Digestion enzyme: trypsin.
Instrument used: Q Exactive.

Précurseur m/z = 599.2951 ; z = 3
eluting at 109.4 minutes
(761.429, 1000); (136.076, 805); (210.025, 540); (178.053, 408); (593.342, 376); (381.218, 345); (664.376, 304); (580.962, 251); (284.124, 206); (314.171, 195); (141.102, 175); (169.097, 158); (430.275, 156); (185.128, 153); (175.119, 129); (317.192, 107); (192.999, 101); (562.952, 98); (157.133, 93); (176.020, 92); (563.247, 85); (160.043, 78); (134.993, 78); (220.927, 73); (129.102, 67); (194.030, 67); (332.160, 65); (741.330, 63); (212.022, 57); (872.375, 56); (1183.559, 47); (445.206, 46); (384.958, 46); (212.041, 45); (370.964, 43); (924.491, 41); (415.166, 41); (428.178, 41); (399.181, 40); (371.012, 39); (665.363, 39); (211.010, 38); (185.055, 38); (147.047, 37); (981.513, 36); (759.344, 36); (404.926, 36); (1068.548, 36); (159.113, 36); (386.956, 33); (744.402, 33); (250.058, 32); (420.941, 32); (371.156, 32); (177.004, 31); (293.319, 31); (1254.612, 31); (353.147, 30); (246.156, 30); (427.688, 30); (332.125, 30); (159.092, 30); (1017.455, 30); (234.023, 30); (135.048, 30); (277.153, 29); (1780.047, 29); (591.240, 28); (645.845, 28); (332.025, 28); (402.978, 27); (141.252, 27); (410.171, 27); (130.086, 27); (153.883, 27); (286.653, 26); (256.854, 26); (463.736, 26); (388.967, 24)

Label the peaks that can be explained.
mz,ion
175.119,y1
246.156,y2
317.192,y3
430.275,y4
593.342,y5
664.376,y6
761.429,y7
381.218,y7 2+
924.491,y8
981.513,y9
1068.548,y10
1183.559,y11
1254.612,y12
185.128,b2
314.171,b3
445.206,b4
872.375,b9
744.402,y7-NH3
157.133,a2
141.102,int(PA-CO)
169.097,int(PA)
277.153,int(YL)
284.124,int(PAD)
332.125,int(AEM)
332.160,int(YPA)
371.156,int(PADS)
415.166,int(MPAD)
428.178,int(PADSG)
591.240,int(PADSGY)
136.076,imm Y

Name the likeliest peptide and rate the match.
* LAEMPADSGYPAYLAAR, probability 0.99

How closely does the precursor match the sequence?
The theoretical value, m/z 599.2943, yields a relative error of +1.3 ppm.

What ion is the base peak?
Peak m/z 761.429 -> y7: the last 7 residues (PAYLAAR), charge 1+.

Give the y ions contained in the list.
y1, y2, y3, y4, y5, y6, y7, y8, y9, y10, y11 and y12.

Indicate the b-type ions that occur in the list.
b2, b3, b4 and b9.